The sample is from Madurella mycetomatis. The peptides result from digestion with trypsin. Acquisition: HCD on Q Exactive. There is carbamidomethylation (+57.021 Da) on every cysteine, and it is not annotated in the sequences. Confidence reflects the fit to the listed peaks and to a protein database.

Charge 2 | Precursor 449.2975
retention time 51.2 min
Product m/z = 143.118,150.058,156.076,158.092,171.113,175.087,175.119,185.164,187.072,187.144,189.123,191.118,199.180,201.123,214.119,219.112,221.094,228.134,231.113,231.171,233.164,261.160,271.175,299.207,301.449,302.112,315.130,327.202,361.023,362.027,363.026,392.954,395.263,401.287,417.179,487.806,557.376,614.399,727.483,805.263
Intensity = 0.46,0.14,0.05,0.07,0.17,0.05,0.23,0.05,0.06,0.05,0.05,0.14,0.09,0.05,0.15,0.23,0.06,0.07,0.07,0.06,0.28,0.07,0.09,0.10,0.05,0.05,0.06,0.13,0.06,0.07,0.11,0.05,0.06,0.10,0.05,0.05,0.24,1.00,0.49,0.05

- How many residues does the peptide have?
  9 residues in total.

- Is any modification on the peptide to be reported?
  No modification to report.

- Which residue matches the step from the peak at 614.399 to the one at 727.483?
  Delta = 113.084; match: leucine or isoleucine (L/I) (residue mass 113.084).

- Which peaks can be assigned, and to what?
  y1 +R 175.119; y3 +LL 401.287; y5 +GV 557.376; y6 +G 614.399; y7 +I 727.483; b2 +GI 171.113; y1-NH3 158.092; y2-NH3 271.175; a2 143.118; int. GGV 214.119; int. IGG 228.134; int. IGGV 327.202

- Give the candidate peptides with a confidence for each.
  GIIGGVLLR (prob. 0.99)

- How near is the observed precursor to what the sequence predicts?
  The calculated m/z is 449.2976, so the error is -0.3 ppm.

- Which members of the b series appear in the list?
  b2.

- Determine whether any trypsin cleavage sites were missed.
  Zero.

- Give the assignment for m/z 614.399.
  The annotation at m/z 614.399 is y6, which stands for the last 6 residues (GGVLLR), charge 1+.